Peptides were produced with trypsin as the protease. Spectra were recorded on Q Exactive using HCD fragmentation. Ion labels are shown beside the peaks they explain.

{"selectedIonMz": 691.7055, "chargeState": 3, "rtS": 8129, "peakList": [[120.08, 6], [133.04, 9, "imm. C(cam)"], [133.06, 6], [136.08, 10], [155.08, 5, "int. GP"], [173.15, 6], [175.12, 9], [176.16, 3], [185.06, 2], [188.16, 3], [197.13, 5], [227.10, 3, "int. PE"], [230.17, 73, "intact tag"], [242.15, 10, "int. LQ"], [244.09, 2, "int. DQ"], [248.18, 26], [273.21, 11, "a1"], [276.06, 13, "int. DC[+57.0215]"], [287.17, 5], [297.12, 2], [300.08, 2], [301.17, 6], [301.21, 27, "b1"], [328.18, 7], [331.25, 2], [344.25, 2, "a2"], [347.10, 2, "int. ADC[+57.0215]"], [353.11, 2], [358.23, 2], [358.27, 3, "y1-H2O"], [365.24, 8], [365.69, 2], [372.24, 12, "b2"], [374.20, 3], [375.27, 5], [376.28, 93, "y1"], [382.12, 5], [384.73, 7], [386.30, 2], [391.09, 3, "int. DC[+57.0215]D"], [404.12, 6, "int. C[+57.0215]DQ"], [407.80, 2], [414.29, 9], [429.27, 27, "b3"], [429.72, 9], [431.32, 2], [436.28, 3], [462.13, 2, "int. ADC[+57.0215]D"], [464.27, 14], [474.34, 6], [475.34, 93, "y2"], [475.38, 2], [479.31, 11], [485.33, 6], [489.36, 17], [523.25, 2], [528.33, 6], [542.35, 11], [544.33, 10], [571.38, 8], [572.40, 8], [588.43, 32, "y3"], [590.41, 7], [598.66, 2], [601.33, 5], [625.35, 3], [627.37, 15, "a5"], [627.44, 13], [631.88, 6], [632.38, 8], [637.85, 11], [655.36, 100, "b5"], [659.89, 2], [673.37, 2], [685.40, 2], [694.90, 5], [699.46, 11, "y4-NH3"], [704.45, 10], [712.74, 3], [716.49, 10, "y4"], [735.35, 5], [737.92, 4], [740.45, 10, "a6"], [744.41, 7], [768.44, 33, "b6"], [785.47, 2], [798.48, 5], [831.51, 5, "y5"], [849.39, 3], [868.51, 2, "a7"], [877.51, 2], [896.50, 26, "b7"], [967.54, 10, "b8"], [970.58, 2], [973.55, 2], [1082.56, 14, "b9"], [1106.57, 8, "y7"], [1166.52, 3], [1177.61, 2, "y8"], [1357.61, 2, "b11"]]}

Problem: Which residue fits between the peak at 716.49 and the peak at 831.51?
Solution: The residue mass of aspartate (D) is 115.03, which matches the gap of 115.02.

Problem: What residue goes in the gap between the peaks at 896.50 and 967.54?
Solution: Delta = 71.04; match: alanine (A) (residue mass 71.04).

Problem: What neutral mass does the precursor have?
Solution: Evaluating 3 × (m/z − 1.00728) gives 2072.095 Da.

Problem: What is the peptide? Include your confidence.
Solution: [+229.1629]-AAGPELQADC[+57.0215]DQIVK[+229.1629] [0.99]

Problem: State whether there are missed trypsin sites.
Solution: It has none.

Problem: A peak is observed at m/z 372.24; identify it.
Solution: m/z 372.24 is due to b2, that is, the first 2 residues (AA), charge 1+.

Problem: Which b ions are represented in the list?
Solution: b1, b2, b3, b5, b6, b7, b8, b9 and b11.